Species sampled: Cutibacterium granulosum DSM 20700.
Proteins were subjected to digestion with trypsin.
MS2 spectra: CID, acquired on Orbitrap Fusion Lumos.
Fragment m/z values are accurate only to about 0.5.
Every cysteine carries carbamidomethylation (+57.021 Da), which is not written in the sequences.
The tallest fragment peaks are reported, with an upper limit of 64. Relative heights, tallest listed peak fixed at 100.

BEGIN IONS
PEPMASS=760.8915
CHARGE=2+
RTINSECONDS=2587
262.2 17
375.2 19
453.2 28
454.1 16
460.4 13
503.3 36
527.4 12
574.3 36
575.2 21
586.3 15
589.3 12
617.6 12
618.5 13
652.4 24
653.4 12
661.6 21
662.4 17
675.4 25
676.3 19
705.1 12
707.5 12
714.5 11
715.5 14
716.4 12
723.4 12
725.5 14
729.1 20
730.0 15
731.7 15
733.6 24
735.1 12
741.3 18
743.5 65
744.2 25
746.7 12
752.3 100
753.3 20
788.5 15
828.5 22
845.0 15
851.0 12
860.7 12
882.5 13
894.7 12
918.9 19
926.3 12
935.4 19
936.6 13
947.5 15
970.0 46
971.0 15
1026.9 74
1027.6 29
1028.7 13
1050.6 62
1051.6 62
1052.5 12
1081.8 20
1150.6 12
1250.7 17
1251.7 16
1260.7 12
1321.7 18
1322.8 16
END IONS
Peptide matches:
#1 AQATVDM(ox)LTAQIDK	good, 90%
Chemical formula: C63H109N17O24S | Mass error: +8.7 ppm | Share of listed intensity explained: 37% | Bonds covered: 11 of 13 | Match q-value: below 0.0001
Peak assignments: 752.3 = precursor-H2O++, 1050.6 = y9, 574.3 = y5, 503.3 = y4, 453.2 = b5-H2O, 675.4 = y6, 828.5 = b8-H2O, 661.6 = y12++, 935.4 = y8, 375.2 = y3, 1321.7 = y12, 262.2 = y2, 1250.7 = y11, 1322.8 = y12 isotope, 1251.7 = y11 isotope, 586.3 = b6, 947.5 = b9, 788.5 = y7, 725.5 = y13++